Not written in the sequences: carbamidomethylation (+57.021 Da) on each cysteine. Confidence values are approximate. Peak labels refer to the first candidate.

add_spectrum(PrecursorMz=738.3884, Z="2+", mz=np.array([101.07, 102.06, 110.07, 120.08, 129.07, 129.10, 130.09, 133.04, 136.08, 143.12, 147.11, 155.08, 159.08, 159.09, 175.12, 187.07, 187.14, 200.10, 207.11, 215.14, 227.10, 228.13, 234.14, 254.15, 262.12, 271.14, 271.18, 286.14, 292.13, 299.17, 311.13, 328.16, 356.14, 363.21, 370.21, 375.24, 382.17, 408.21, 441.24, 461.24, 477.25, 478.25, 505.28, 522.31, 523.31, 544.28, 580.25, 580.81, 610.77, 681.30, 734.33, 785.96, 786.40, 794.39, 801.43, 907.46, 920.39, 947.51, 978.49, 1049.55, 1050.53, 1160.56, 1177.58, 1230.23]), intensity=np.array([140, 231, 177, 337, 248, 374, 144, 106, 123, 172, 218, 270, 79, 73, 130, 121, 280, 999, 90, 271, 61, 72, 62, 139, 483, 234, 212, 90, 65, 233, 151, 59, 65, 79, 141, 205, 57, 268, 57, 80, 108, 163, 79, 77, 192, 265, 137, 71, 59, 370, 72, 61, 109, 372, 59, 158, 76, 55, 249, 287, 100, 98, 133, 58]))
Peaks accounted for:
m/z 147.11: y1
m/z 234.14: y2
m/z 408.21: y4
m/z 580.25: y6
m/z 681.30: y7
m/z 794.39: y8
m/z 907.46: y9
m/z 1049.55: y11
m/z 129.07: b2
m/z 200.10: b3
m/z 299.17: b4
m/z 129.10: y1-H2O
m/z 130.09: y1-NH3
m/z 101.07: a2
m/z 271.18: a4
m/z 271.14: internal-QAA
m/z 370.21: internal-AAVQ
Best hit: GAAVQAAILTGDSSSK (very high)
Mods: none
Elemental formula: C61H106N18O24
Calculated mass: 1474.7627 Da
From protein: Hsp70 family chaperone (DASC09_012550, A0AAV5QHI8)

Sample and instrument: The sample was obtained from Saccharomycopsis capsularis. Experimental condition: strain: CBS5638; material: cells; time: 3 days (vegetative growth); medium: YPD agar. Proteolysis: trypsin. Instrument for these spectra: Q Exactive. Where isotope peaks gave a fragment's charge, it was converted to its singly charged m/z.